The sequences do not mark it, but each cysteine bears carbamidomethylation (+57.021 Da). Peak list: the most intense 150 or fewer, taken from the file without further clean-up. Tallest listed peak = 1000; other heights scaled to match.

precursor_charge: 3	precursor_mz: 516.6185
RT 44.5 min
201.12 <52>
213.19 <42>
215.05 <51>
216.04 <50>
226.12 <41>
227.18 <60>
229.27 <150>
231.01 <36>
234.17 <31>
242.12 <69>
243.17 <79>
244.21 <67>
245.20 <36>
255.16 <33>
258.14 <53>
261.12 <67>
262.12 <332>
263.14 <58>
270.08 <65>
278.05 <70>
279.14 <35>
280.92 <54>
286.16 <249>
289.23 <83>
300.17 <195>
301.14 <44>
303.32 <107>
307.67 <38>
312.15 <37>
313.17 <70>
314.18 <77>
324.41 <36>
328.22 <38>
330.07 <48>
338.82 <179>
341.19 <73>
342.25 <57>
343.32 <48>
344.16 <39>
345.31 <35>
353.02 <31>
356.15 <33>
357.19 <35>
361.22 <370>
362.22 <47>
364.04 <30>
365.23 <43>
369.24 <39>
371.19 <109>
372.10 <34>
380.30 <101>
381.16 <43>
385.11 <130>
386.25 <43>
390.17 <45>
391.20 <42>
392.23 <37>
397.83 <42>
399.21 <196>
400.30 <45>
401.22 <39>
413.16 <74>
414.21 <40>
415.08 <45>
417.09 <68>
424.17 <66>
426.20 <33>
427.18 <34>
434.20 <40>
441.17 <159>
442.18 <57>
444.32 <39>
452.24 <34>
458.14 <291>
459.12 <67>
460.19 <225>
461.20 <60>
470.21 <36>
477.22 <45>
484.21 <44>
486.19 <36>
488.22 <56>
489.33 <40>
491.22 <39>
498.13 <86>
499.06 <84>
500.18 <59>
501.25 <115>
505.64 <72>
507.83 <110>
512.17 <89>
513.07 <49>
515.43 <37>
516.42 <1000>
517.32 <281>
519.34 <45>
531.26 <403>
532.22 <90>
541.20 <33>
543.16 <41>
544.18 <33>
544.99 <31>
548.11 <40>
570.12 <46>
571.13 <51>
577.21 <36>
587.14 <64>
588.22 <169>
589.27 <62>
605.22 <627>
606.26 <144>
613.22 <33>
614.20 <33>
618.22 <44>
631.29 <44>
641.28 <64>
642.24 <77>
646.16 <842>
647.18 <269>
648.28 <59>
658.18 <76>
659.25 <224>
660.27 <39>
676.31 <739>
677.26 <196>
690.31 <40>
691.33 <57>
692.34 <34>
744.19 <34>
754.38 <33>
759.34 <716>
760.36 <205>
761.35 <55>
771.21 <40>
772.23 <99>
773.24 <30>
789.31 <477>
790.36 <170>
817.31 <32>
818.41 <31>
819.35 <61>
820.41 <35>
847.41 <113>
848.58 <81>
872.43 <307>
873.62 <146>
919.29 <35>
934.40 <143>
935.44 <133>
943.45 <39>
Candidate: KNTNFAIIDAVVDK, very strong, 99%
Modified residues: none | Mass error: -1.2 ppm | Explained intensity: 50% | Bonds covered: 10 of 13 | Observed mass: 1546.834 Da
Marked peaks: 215.05 is a2 | 243.17 is b2 | 262.12 is y2 | 303.32 is b5²⁺ | 338.82 is b6²⁺ | 361.22 is y3 | 362.22 is y3 13C | 380.30 is y7²⁺ | 441.17 is b4-NH3 | 458.14 is b4 | 459.12 is b4 13C | 460.19 is y4 | 461.20 is y4 13C | 531.26 is y5 | 532.22 is y5 13C | 588.22 is b5-NH3 | 589.27 is b5-NH3 13C | 605.22 is b5 | 606.26 is b5 13C | 646.16 is y6 | 647.18 is y6 13C | 659.25 is b6-NH3 | 660.27 is b6-NH3 13C | 676.31 is b6 | 677.26 is b6 13C | 759.34 is y7 | 760.36 is y7 13C | 789.31 is b7 | 790.36 is b7 13C | 872.43 is y8 | 873.62 is y8 13C | 943.45 is y9

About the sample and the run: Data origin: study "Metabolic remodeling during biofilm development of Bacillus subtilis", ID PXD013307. The biological source of the sample is Bacillus subtilis subsp. subtilis NCIB 3610 = ATCC 6051 = DSM 10. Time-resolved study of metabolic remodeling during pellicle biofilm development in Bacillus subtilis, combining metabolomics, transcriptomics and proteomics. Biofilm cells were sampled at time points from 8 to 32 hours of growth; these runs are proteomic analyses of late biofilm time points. Sample details: strain: NCIB 3610; material: pellicle biofilm cells; time: 32 h. The protease here was trypsin. Spectra were acquired by HCD fragmentation. Fragment m/z values are accurate only to about 0.5.